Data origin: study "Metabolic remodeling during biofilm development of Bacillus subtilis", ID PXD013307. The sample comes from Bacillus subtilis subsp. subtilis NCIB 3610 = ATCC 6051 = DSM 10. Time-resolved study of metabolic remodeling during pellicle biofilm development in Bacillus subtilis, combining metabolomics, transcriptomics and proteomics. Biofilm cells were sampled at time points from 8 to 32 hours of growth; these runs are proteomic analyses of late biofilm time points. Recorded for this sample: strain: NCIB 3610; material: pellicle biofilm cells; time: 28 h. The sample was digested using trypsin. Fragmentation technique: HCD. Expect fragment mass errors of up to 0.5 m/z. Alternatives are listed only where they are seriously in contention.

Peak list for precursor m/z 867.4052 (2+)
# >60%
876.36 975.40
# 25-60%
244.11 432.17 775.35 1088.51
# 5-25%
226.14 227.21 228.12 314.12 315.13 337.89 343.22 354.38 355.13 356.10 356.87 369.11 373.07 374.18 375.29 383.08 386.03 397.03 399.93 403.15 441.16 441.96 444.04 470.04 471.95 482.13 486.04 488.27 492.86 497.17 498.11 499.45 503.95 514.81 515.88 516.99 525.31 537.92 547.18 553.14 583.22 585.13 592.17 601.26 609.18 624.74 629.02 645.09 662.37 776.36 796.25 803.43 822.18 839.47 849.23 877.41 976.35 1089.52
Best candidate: AAENEMIVTLDDQER
Match confidence: almost certain
Alternatives: none
PTMs: none | Mass error: +1.2 ppm | Bonds covered: 9 of 14 | Precursor neutral mass: 1732.796 Da | Residues the ladder does not order: E3-N4, E5-M6, Q13-R15
What each peak is: 244.11 (a3) | 369.11 (b4-NH3) | 386.03 (b4) | 432.17 (y3) | 488.27 (y8 2+) | 497.17 (b5-H2O) | 547.18 (y4) | 601.26 (y10-H2O 2+) | 662.37 (y5) | 775.35 (y6) | 776.36 (y6 isotope) | 796.25 (y13 2+) | 876.36 (y7) | 877.41 (y7 isotope) | 975.40 (y8) | 976.35 (y8 isotope) | 1088.51 (y9) | 1089.52 (y9 isotope)